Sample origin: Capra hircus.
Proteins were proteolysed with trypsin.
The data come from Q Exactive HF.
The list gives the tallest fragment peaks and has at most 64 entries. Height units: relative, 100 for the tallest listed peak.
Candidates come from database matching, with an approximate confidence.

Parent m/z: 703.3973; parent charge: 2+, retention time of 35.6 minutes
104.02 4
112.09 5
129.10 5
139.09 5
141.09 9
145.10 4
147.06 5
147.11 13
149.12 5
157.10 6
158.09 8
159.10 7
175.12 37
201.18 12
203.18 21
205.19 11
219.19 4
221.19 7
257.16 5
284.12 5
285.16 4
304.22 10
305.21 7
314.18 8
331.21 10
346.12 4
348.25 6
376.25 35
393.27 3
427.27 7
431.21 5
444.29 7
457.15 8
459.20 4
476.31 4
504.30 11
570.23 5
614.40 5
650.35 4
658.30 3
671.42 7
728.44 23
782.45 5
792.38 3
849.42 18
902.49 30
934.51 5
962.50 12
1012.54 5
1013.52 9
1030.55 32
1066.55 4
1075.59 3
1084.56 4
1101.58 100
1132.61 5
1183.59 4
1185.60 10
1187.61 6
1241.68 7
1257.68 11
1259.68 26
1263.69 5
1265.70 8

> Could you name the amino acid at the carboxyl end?
R, that is, arginine.

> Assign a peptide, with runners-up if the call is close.
(itraq8)-AQC(pam)GGGLLGVR (prob. 90%)

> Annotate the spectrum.
175.12 = y1, 376.25 = b1, 1030.55 = y10, 902.49 = y9, 728.44 = y8, 849.42 = b6, 962.50 = b7, 504.30 = b2, 331.21 = y3, 1013.52 = y10-17, 158.09 = y1-17, 314.18 = y3-17, 427.27 = y4-17, 671.42 = y7, 444.29 = y4, 348.25 = a1, 157.10 = internal-GV, 257.16 = y2-17, 934.51 = a7, 1132.61 = b9, 129.10 = internal-GV-28, 112.09 = immonium R-17, 614.40 = y6, 346.12 = internal-C(pam)GGG, 650.35 = a3, 285.16 = internal-GGGL, 1075.59 = b8

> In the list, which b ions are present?
b1, b2, b6, b7, b8 and b9.